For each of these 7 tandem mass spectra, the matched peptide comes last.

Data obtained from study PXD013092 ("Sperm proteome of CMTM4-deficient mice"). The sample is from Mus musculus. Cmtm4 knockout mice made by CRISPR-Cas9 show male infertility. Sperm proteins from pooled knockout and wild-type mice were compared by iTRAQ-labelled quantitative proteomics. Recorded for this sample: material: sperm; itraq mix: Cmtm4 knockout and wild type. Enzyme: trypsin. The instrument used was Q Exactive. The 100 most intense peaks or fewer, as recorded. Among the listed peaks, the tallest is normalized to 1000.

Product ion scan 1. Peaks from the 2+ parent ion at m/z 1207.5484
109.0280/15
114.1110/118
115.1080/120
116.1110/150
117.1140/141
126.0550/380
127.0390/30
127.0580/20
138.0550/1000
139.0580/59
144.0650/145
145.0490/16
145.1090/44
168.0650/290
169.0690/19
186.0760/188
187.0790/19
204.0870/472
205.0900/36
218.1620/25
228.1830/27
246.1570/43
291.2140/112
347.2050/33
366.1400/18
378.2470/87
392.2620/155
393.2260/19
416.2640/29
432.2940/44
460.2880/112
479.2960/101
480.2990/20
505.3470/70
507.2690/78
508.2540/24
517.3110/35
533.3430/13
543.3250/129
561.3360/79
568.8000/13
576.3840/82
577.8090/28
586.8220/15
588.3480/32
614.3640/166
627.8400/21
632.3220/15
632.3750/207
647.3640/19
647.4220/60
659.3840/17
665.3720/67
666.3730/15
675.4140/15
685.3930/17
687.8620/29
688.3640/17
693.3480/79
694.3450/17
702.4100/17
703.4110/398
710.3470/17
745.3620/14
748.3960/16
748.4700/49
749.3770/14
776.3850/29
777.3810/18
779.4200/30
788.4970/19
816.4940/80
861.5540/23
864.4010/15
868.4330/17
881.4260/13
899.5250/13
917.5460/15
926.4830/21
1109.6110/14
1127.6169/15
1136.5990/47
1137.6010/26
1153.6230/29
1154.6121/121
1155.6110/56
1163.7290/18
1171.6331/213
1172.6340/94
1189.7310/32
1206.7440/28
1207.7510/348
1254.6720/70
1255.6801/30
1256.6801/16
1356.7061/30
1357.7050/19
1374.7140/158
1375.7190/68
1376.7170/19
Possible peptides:
  [iTRAQ4plex]-TFNWTSK[iTRAQ4plex] plus an N-glycan near 1241 Da; its composition is open, taking the precursor as the M+1 isotope peak (prob. 90%)
Labelled peaks: 114.1110 [tag reporter]; 115.1080 [tag reporter]; 116.1110 [tag reporter]; 117.1140 [tag reporter]; 138.0550 [oxonium HexNAc fragment]; 139.0580 [oxonium HexNAc fragment isotope]; 144.0650 [oxonium HexNAc fragment]; 145.1090 [cleaved tag]; 168.0650 [oxonium HexNAc-2H2O]; 169.0690 [oxonium HexNAc-2H2O isotope]; 186.0760 [oxonium HexNAc-H2O]; 187.0790 [oxonium HexNAc-H2O isotope]; 204.0870 [oxonium HexNAc]; 205.0900 [oxonium HexNAc isotope]; 218.1620 [a(1)]; 246.1570 [b(1)]; 291.2140 [y(1)]; 366.1400 [oxonium HexHexNAc]; 378.2470 [y(2)]; 393.2260 [b(2)]; 479.2960 [y(3)]; 480.2990 [y(3) isotope]; 507.2690 [b(3)]; 647.3640 [y(4)-H2O]; 665.3720 [y(4)]; 666.3730 [y(4) isotope]; 687.8620 [Y1++]; 688.3640 [Y1++ isotope]; 693.3480 [b(4)]; 694.3450 [b(4) isotope]; 776.3850 [b(5)-H2O]; 779.4200 [y(5)]; 864.4010 [b(6)-NH3]; 881.4260 [b(6)]; 926.4830 [y(6)]; 1171.6331 [Y0]; 1172.6340 [Y0 isotope]; 1374.7140 [Y1]; 1375.7190 [Y1 isotope]; 1376.7170 [Y1 2nd isotope]

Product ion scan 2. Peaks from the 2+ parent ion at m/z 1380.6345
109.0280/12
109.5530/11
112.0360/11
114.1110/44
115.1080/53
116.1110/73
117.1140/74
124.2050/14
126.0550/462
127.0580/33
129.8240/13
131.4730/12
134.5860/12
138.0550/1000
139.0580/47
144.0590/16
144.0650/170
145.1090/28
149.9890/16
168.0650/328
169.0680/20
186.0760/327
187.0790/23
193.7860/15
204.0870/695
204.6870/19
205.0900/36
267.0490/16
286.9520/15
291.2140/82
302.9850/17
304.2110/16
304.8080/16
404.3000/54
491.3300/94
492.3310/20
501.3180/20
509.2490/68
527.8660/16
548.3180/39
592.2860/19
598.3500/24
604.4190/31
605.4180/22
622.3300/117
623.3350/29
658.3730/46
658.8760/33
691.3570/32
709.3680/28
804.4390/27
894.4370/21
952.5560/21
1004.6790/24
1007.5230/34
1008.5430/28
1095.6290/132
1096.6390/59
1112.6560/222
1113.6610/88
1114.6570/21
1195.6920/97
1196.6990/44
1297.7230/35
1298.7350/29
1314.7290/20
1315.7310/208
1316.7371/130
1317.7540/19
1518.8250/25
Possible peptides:
  [iTRAQ4plex]-YSNLSLK[iTRAQ4plex] carrying about 1648 Da of N-glycan of unsettled composition (prob. 90%)
Labelled peaks: 114.1110 [tag reporter]; 115.1080 [tag reporter]; 116.1110 [tag reporter]; 117.1140 [tag reporter]; 138.0550 [oxonium HexNAc fragment]; 139.0580 [oxonium HexNAc fragment isotope]; 144.0650 [oxonium HexNAc fragment]; 145.1090 [cleaved tag]; 168.0650 [oxonium HexNAc-2H2O]; 169.0680 [oxonium HexNAc-2H2O isotope]; 186.0760 [oxonium HexNAc-H2O]; 187.0790 [oxonium HexNAc-H2O isotope]; 204.0870 [oxonium HexNAc]; 205.0900 [oxonium HexNAc isotope]; 291.2140 [y(1)]; 404.3000 [y(2)]; 491.3300 [y(3)]; 492.3310 [y(3) isotope]; 509.2490 [b(3)]; 604.4190 [y(4)]; 605.4180 [y(4) isotope]; 622.3300 [b(4)]; 623.3350 [b(4) isotope]; 658.3730 [Y1++]; 658.8760 [Y1++ isotope]; 691.3570 [b(5)-H2O]; 709.3680 [b(5)]; 804.4390 [b(6)-H2O]; 1112.6560 [Y0]; 1113.6610 [Y0 isotope]; 1114.6570 [Y0 2nd isotope]; 1315.7310 [Y1]; 1316.7371 [Y1 isotope]; 1518.8250 [Y2]

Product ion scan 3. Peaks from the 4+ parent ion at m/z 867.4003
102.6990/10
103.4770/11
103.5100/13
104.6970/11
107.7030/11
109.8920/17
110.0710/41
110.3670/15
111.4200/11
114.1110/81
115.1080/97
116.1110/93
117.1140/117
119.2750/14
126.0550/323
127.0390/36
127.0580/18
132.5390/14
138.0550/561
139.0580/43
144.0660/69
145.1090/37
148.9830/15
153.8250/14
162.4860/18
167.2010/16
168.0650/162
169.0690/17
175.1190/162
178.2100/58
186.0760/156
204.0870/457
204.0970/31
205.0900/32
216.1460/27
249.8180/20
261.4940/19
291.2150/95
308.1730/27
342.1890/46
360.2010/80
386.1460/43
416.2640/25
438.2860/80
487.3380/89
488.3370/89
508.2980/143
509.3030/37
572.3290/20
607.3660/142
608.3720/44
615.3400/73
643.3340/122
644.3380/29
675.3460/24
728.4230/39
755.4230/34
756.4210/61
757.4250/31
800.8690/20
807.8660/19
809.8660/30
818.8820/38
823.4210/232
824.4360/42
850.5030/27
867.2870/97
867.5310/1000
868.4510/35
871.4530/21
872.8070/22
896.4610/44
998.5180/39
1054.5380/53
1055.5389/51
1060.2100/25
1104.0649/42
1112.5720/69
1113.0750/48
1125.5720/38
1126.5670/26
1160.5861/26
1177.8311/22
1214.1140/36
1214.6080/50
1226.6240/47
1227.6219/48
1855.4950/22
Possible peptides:
  [iTRAQ4plex]-AGSPWINQTAGTSSDVPVHR with an N-glycan of about 1241 Da, composition not settled, taking the precursor as the M+1 isotope peak (prob. 90%)
Labelled peaks: 110.0710 [imm(H)]; 114.1110 [tag reporter]; 115.1080 [tag reporter]; 116.1110 [tag reporter]; 117.1140 [tag reporter]; 138.0550 [oxonium HexNAc fragment]; 139.0580 [oxonium HexNAc fragment isotope]; 144.0660 [oxonium HexNAc fragment]; 145.1090 [cleaved tag]; 168.0650 [oxonium HexNAc-2H2O]; 169.0690 [oxonium HexNAc-2H2O isotope]; 175.1190 [y(1)]; 186.0760 [oxonium HexNAc-H2O]; 204.0870 [oxonium HexNAc]; 205.0900 [oxonium HexNAc isotope]; 216.1460 [b(1)]; 342.1890 [b(3)-H2O]; 360.2010 [b(3)]; 508.2980 [y(4)]; 509.3030 [y(4) isotope]; 607.3660 [y(5)]; 608.3720 [y(5) isotope]; 615.3400 [a(5)]; 643.3340 [b(5)]; 644.3380 [b(5) isotope]; 728.4230 [a(6)]; 756.4210 [b(6)]; 757.4250 [b(6) isotope]; 896.4610 [y(8)]; 998.5180 [b(8)]; 1054.5380 [y(10)]; 1055.5389 [y(10) isotope]; 1112.5720 [Y0++]; 1113.0750 [Y0++ isotope]; 1125.5720 [y(11)]; 1126.5670 [y(11) isotope]; 1214.1140 [Y1++]; 1214.6080 [Y1++ isotope]; 1226.6240 [y(12)]; 1227.6219 [b(11)]

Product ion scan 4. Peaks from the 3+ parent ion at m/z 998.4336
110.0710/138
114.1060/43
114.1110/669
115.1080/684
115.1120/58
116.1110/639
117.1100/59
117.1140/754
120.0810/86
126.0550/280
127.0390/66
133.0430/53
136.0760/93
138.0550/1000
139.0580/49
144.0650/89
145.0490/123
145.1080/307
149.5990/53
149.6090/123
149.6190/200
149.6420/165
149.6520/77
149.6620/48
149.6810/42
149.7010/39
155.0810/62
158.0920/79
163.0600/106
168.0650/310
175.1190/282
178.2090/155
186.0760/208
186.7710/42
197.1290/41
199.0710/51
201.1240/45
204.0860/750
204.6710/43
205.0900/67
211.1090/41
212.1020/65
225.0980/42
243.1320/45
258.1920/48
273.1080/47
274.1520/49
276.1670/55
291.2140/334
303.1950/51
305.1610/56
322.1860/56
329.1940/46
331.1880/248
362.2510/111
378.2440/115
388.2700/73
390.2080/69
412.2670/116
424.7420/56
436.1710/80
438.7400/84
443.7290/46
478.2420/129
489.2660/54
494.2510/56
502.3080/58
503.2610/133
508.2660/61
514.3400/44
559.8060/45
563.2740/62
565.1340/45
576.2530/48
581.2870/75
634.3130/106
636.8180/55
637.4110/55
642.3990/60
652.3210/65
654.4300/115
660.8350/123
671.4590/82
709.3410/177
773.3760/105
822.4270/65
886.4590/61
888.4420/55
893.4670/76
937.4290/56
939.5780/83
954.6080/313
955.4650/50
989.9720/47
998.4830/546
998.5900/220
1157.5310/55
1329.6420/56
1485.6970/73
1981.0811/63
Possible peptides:
  [iTRAQ4plex]-WYSAGLASN[Glycan:HexNAc2Hex5]SSWFR with an M+1 precursor (prob. 90%)
Protein match: Prostaglandin-H2 D-isomerase (Ptgds, O09114)
Taxon: Mus musculus
Labelled peaks: 114.1060 [tag reporter]; 114.1110 [tag reporter]; 115.1080 [tag reporter]; 115.1120 [tag reporter]; 116.1110 [tag reporter]; 117.1100 [tag reporter]; 117.1140 [tag reporter]; 120.0810 [imm(F)]; 136.0760 [imm(Y)]; 138.0550 [oxonium HexNAc fragment]; 139.0580 [oxonium HexNAc fragment isotope]; 144.0650 [oxonium HexNAc fragment]; 145.1080 [cleaved tag]; 158.0920 [y(1)-NH3]; 168.0650 [oxonium HexNAc-2H2O]; 175.1190 [y(1)]; 186.0760 [oxonium HexNAc-H2O]; 204.0860 [oxonium HexNAc]; 205.0900 [oxonium HexNAc isotope]; 303.1950 [a(1)]; 305.1610 [y(2)-NH3]; 322.1860 [y(2)]; 331.1880 [b(1)]; 494.2510 [b(2)]; 508.2660 [y(3)]; 563.2740 [b(3)-H2O]; 581.2870 [b(3)]; 634.3130 [b(4)-H2O]; 652.3210 [b(4)]; 709.3410 [b(5)]; 822.4270 [b(6)]; 888.4420 [Y0++]; 893.4670 [b(7)]; 989.9720 [Y1++]

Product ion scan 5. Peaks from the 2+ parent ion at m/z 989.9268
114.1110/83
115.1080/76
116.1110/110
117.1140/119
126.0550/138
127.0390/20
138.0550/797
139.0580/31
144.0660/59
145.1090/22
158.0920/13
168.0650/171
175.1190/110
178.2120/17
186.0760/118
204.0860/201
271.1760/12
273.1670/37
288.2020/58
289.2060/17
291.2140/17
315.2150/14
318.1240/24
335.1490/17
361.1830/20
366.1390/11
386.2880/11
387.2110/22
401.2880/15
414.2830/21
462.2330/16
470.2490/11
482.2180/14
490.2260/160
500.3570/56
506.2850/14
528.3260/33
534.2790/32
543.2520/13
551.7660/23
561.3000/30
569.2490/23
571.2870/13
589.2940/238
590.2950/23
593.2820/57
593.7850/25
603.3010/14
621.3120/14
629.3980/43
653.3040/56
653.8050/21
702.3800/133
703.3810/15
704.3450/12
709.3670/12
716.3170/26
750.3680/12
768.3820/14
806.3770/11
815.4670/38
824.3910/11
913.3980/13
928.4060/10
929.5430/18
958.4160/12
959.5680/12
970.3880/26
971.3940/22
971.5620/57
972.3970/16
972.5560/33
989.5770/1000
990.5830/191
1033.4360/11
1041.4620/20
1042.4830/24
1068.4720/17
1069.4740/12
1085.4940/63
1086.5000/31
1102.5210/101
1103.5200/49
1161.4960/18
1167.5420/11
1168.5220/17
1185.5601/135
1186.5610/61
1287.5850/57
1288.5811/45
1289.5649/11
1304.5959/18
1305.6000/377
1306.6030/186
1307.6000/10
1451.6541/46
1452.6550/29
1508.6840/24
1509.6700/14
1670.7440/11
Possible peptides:
  [iTRAQ4plex]-QN[Glycan:HexNAc2Hex2Fuc1]FSFC[Carbamidomethyl]R (prob. 90%)
Protein match: Lysosomal alpha-mannosidase (Man2b1, O09159)
Taxon: Mus musculus
Labelled peaks: 114.1110 [tag reporter]; 115.1080 [tag reporter]; 116.1110 [tag reporter]; 117.1140 [tag reporter]; 138.0550 [oxonium HexNAc fragment]; 139.0580 [oxonium HexNAc fragment isotope]; 144.0660 [oxonium HexNAc fragment]; 145.1090 [cleaved tag]; 158.0920 [y(1)-NH3]; 168.0650 [oxonium HexNAc-2H2O]; 175.1190 [y(1)]; 186.0760 [oxonium HexNAc-H2O]; 204.0860 [oxonium HexNAc]; 273.1670 [b(1)]; 318.1240 [y(2)-NH3]; 335.1490 [y(2)]; 366.1390 [oxonium HexHexNAc]; 387.2110 [b(2)]; 482.2180 [y(3)]; 506.2850 [a(3)]; 534.2790 [b(3)]; 551.7660 [Y0++]; 569.2490 [y(4)]; 603.3010 [b(4)-H2O]; 621.3120 [b(4)]; 653.3040 [Y1++]; 653.8050 [Y1++ isotope]; 716.3170 [y(5)]; 750.3680 [b(5)-H2O]; 768.3820 [b(5)]; 928.4060 [b(6)]; 1102.5210 [Y0]; 1103.5200 [Y0 isotope]; 1305.6000 [Y1]; 1306.6030 [Y1 isotope]; 1307.6000 [Y1 2nd isotope]; 1451.6541 [Y1+Fuc]; 1452.6550 [Y1+Fuc isotope]; 1508.6840 [Y2]; 1670.7440 [Y3]

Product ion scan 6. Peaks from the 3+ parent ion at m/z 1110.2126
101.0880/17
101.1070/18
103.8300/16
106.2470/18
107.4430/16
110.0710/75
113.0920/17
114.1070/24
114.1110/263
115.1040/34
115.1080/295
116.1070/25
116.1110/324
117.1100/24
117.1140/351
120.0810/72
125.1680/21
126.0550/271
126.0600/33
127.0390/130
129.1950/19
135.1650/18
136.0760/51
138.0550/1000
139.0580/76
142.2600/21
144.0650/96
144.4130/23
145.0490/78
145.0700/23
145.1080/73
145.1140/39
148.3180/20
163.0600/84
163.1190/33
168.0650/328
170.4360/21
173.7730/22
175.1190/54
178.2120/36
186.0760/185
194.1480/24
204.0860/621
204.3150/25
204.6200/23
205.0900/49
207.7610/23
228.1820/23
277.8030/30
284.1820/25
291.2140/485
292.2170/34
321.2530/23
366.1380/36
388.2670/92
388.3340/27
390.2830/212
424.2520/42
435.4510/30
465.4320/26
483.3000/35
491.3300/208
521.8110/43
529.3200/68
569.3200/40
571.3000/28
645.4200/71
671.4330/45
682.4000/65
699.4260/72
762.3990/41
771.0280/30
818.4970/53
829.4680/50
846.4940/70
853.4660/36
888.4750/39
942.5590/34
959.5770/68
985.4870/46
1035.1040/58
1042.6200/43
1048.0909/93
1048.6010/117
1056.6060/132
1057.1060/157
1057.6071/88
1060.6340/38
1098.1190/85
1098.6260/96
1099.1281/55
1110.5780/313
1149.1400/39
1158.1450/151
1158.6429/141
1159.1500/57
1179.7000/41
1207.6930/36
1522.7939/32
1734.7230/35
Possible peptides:
  [iTRAQ4plex]-RVEGLFLTFSGGN[Glycan:HexNAc2Hex5]VTVK[iTRAQ4plex] (prob. 90%)
Protein match: Epididymal-specific lipocalin-8 (Lcn8, Q924P3)
Taxon: Mus musculus
Labelled peaks: 114.1070 [tag reporter]; 114.1110 [tag reporter]; 115.1040 [tag reporter]; 115.1080 [tag reporter]; 116.1070 [tag reporter]; 116.1110 [tag reporter]; 117.1100 [tag reporter]; 117.1140 [tag reporter]; 120.0810 [imm(F)]; 138.0550 [oxonium HexNAc fragment]; 139.0580 [oxonium HexNAc fragment isotope]; 144.0650 [oxonium HexNAc fragment]; 145.0700 [oxonium HexNAc fragment isotope]; 145.1080 [cleaved tag]; 168.0650 [oxonium HexNAc-2H2O]; 186.0760 [oxonium HexNAc-H2O]; 204.0860 [oxonium HexNAc]; 205.0900 [oxonium HexNAc isotope]; 291.2140 [y(1)]; 292.2170 [y(1) isotope]; 366.1380 [oxonium HexHexNAc]; 390.2830 [y(2)]; 491.3300 [y(3)]; 521.8110 [b(8)-H2O++]; 529.3200 [b(3)]; 569.3200 [b(4)-NH3]; 671.4330 [a(5)]; 682.4000 [b(5)-NH3]; 699.4260 [b(5)]; 818.4970 [a(6)]; 829.4680 [b(6)-NH3]; 846.4940 [b(6)]; 942.5590 [b(7)-NH3]; 959.5770 [b(7)]; 1042.6200 [b(8)-H2O]; 1056.6060 [Y0++]; 1057.1060 [Y0++ isotope]; 1057.6071 [Y0++ 2nd isotope]; 1060.6340 [b(8)]; 1158.1450 [Y1++]; 1158.6429 [Y1++ isotope]; 1159.1500 [Y1++ 2nd isotope]; 1179.7000 [a(9)]; 1207.6930 [b(9)]

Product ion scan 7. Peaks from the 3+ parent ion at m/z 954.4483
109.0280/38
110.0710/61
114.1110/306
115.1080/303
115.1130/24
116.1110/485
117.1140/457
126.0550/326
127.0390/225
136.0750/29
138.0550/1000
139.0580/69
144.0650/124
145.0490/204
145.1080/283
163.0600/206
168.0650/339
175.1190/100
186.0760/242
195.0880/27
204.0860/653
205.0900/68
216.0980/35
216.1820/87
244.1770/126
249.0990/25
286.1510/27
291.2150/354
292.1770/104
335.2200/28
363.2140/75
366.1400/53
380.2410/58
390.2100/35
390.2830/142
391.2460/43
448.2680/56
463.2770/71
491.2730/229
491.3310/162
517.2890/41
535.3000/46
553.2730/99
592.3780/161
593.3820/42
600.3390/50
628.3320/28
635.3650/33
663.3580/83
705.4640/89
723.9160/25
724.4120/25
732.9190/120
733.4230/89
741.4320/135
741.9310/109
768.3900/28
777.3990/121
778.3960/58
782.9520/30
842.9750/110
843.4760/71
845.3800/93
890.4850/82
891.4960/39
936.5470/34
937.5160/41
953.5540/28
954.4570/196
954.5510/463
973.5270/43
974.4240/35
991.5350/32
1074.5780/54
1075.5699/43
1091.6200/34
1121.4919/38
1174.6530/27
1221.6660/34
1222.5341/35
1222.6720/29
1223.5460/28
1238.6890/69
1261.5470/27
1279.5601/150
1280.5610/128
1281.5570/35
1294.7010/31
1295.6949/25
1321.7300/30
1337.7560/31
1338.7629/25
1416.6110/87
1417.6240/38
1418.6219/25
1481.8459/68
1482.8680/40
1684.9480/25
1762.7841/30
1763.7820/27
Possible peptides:
  [iTRAQ4plex]-VFGSQN[Glycan:HexNAc2Hex6]LTTVK[iTRAQ4plex] with an M+1 precursor (prob. 90%)
Protein match: Hypoxia up-regulated protein 1 (Hyou1, Q9JKR6)
Taxon: Mus musculus
Labelled peaks: 114.1110 [tag reporter]; 115.1080 [tag reporter]; 115.1130 [tag reporter]; 116.1110 [tag reporter]; 117.1140 [tag reporter]; 138.0550 [oxonium HexNAc fragment]; 139.0580 [oxonium HexNAc fragment isotope]; 144.0650 [oxonium HexNAc fragment]; 145.1080 [cleaved tag]; 168.0650 [oxonium HexNAc-2H2O]; 186.0760 [oxonium HexNAc-H2O]; 204.0860 [oxonium HexNAc]; 205.0900 [oxonium HexNAc isotope]; 216.0980 [int. SQ]; 216.1820 [a(1)]; 244.1770 [b(1)]; 291.2150 [y(1)]; 366.1400 [oxonium HexHexNAc]; 390.2830 [y(2)]; 391.2460 [b(2)]; 448.2680 [b(3)]; 491.3310 [y(3)]; 517.2890 [b(4)-H2O]; 535.3000 [b(4)]; 592.3780 [y(4)]; 593.3820 [y(4) isotope]; 635.3650 [a(5)]; 663.3580 [b(5)]; 705.4640 [y(5)]; 741.4320 [Y0++]; 741.9310 [Y0++ isotope]; 777.3990 [b(6)]; 778.3960 [b(6) isotope]; 842.9750 [Y1++]; 843.4760 [Y1++ isotope]; 890.4850 [b(7)]; 891.4960 [b(7) isotope]; 973.5270 [b(8)-H2O]; 991.5350 [b(8)]; 1074.5780 [b(9)-H2O]; 1091.6200 [y(9)]; 1221.6660 [y(10)-NH3]; 1222.6720 [y(10)-NH3 isotope]; 1238.6890 [y(10)]; 1481.8459 [Y0]; 1684.9480 [Y1]